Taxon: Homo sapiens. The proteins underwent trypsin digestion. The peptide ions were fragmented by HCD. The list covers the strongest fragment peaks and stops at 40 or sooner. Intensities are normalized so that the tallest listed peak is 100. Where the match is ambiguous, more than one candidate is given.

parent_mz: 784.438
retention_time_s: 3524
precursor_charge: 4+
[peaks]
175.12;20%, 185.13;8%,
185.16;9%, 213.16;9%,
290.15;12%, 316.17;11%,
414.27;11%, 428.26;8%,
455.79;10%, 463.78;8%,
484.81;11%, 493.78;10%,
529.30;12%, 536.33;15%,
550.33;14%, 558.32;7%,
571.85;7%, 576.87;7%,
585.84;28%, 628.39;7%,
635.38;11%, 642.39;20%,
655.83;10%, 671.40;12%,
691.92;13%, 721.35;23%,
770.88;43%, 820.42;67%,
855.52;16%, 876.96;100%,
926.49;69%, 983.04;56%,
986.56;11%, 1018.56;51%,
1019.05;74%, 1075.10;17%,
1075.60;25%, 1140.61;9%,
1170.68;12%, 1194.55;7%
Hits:
1. SRWKLLAMLALVLVVMVWYSISREDR [secure, 99%]
PTMs: none
Monoisotopic mass: 3133.7297 Da
Cleavages seen: 14 of 25
Protein's organism: Homo sapiens
Explained peaks:
* 175.12 = y1+
* 290.15 = y2+
* 655.83 = y10++
* 721.35 = y11++
* 770.88 = y12++
* 820.42 = y13++
* 876.96 = y14++
* 926.49 = y15++
* 983.04 = y16++
* 1018.56 = y17++
* 1075.10 = y18++
* 1140.61 = y19++
* 558.32 = b4+
* 671.40 = b5+
* 855.52 = b7+
* 428.26 = b7++
* 986.56 = b8+
* 493.78 = b8++
* 550.33 = b9++
* 1170.68 = b10+
* 585.84 = b10++
* 642.39 = b11++
* 691.92 = b12++
* 1194.55 = y9-NH3+
* 185.13 = internal-LA
* 185.16 = internal-LV-CO
* 213.16 = internal-LV
* 316.17 = internal-LAM
* 1019.05 = y17++ 13C
* 1075.60 = y18++ 13C